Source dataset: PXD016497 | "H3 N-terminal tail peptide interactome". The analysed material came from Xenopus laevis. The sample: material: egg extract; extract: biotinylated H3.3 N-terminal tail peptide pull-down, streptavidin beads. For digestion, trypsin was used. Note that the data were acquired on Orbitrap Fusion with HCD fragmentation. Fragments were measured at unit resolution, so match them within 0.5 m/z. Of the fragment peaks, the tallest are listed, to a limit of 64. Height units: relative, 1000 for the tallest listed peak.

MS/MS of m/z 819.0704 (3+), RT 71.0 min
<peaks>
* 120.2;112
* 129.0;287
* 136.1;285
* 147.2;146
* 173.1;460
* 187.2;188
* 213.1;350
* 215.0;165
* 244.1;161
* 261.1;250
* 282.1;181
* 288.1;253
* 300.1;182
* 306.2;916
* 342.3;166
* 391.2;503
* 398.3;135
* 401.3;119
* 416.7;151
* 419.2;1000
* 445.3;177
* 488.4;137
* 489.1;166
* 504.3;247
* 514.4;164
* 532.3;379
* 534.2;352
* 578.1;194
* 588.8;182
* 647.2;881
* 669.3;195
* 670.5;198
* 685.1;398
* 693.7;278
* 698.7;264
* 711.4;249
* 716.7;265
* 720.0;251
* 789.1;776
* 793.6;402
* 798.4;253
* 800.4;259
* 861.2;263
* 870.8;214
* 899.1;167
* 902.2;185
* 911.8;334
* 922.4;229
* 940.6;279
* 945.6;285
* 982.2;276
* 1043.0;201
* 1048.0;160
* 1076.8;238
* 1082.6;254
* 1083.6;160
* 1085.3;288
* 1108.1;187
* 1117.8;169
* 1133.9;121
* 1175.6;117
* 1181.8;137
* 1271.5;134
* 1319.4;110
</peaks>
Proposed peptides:
  MGGGMSKIVDGLYLGNIRDSEDK 0.90
Modifications: none; Molecular formula: C103H171N29O36S2; Monoisotopic mass: 2454.1883 Da; Bonds covered: 3 of 22; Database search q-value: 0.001; Taxon: Xenopus laevis; Observed mass: 2454.189 Da; Order taken from the database: M1-V9, D10-S20, E21-D22
Matched peaks: 129.0 (y1-18), 136.1 (imm Y), 147.2 (y1), 244.1 (y2-18), 391.2 (y3), 532.3 (y14(3+)), 798.4 (y14(2+))